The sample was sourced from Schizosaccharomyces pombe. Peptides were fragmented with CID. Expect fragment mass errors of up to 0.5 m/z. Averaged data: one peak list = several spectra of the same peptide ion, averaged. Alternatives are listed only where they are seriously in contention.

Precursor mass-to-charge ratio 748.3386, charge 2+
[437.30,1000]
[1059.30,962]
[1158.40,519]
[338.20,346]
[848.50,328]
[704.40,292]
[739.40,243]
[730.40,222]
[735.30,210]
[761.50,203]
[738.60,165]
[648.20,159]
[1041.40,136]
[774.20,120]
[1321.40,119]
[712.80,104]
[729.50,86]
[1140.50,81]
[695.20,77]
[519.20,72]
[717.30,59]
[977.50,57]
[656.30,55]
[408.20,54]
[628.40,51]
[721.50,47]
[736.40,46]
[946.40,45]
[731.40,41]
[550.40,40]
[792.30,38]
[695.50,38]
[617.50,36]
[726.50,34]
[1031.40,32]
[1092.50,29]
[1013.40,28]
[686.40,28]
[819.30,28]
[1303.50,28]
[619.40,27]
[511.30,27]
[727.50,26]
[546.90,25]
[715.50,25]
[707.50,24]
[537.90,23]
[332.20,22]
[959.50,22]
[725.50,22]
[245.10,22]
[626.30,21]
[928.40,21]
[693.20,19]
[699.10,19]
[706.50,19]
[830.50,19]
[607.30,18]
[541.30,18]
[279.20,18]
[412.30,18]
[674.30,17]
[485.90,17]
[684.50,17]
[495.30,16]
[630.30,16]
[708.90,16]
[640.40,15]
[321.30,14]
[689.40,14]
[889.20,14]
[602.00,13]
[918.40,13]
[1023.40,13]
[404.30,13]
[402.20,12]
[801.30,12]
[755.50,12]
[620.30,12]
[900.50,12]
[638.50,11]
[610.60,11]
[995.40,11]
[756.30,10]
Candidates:
1. Q[Gln->pyro-Glu]EYDESGPGIVYR (confidence 99%)
Elemental formula: C66H94N16O24
Calculated monoisotopic mass: 1494.6627 Da
Matched intensity: 76%
Protein match: Actin (act1, P10989)
Protein positions: 360-372
Protein's organism: Schizosaccharomyces pombe
Stretches of unproven order: Q1-E2, P8-G9
Identified fragments:
mz,ion
338.20,y2
437.30,y3
519.20,b4
546.90,y10²⁺
550.40,y4
628.40,y11²⁺
648.20,b5
686.40,y6-H2O
704.40,y6
717.30,b6-H2O
735.30,b6
736.40,b6 M+1
739.40,p-H2O²⁺
761.50,y7
774.20,b7-H2O
792.30,b7
848.50,y8
928.40,b9-H2O
946.40,b9
959.50,y9-H2O
977.50,y9
1031.40,a10
1041.40,b10-H2O
1059.30,b10
1092.50,y10
1140.50,b11-H2O
1158.40,b11
1303.50,b12-H2O
1321.40,b12